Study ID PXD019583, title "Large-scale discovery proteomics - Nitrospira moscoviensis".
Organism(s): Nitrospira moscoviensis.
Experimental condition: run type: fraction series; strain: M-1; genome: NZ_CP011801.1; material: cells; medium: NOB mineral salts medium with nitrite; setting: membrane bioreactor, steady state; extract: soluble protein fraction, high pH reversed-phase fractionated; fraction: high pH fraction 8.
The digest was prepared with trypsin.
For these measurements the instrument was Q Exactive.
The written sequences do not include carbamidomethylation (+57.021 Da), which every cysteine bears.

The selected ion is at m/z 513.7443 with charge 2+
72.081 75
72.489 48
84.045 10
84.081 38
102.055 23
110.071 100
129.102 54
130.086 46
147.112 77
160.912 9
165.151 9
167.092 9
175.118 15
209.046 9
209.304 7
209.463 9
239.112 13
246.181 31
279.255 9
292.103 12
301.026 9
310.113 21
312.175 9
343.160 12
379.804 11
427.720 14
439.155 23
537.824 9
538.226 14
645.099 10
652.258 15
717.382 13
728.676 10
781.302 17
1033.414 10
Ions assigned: 72.081 -> immonium V; 84.045 -> immonium E-18; 84.081 -> immonium K-17; 102.055 -> immonium E; 110.071 -> immonium H; 129.102 -> y1-18; 130.086 -> y1-17; 147.112 -> y1; 246.181 -> y2; 292.103 -> b3-18; 310.113 -> b3; 343.160 -> internal-EVN; 427.720 -> y7^2; 439.155 -> b4; 538.226 -> b5; 652.258 -> b6; 717.382 -> y6; 781.302 -> b7
Top hit: GDHEVNEVK (prob. 0.99)
Modified residues: none
Share of listed intensity explained: 74%
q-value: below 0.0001
Precursor neutral mass: 1025.474 Da